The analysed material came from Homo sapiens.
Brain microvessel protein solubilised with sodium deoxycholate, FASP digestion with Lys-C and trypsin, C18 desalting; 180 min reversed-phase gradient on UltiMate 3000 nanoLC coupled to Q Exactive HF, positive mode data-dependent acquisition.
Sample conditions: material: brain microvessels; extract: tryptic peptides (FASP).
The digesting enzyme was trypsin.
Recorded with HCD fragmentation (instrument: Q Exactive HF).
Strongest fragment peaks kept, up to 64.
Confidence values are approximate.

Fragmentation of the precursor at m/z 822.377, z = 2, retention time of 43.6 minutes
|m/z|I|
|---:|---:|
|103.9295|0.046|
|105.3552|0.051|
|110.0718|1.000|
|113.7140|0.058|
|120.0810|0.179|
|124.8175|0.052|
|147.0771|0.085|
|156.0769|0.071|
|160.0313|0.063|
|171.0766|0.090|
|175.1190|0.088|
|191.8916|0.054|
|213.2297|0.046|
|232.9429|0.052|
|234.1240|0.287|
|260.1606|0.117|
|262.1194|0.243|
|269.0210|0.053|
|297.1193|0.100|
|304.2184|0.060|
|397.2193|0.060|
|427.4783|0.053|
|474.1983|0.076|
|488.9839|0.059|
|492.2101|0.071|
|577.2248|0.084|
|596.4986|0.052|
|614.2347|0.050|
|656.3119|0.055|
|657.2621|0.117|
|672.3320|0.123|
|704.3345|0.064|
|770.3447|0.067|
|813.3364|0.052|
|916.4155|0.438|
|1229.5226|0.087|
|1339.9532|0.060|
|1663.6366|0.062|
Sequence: NFTEVHPDYGSHIQ
Conf.: firm, 99%
Modifications: none
Chemical formula: C73H102N20O24
Calculated mass: 1642.7376 Da
Bond coverage: 7 of 13
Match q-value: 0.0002
Neutral mass: 1642.739 Da
Assigned peaks:
- imm H, 110.0718
- imm F, 120.0810
- y1, 147.0771
- a2, 234.1240
- y2, 260.1606
- b2, 262.1194
- y3, 397.2193
- b4-H2O, 474.1983
- b4, 492.2101
- int(PDYGSH), 657.2621
- y6, 704.3345
- y8, 916.4155
- b11-H2O, 1229.5226